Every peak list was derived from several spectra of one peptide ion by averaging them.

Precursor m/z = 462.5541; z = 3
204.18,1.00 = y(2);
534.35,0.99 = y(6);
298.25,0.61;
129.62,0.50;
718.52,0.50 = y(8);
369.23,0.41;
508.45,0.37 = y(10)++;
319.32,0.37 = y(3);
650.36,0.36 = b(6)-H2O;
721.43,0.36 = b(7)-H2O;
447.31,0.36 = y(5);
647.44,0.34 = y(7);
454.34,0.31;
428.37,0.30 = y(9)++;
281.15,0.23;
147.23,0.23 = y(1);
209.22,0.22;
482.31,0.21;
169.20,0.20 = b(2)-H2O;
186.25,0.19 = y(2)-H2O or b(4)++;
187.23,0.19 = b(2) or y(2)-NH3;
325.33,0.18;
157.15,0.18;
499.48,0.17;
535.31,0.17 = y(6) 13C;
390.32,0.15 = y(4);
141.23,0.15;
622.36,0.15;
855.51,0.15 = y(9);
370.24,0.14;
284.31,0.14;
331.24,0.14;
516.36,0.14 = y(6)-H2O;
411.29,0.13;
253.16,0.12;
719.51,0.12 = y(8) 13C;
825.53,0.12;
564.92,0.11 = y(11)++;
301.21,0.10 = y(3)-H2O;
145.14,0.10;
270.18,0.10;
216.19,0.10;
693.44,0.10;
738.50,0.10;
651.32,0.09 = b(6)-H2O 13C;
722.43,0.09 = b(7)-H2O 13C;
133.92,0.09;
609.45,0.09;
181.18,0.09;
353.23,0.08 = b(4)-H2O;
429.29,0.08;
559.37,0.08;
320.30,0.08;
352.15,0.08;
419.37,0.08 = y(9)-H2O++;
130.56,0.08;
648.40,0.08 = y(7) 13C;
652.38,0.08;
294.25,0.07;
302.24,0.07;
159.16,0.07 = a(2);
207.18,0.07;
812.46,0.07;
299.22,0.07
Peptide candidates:
  EGALC(+57.02)HAISGADGK [99%]
Molecular formula: C56H92N18O21S
Monoisotopic mass: 1384.6405 Da
Intensity explained: 56%

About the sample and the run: The origin of the sample is Zea mays. The spectra were recorded with HCD fragmentation. Expect fragment mass errors of up to 0.5 m/z.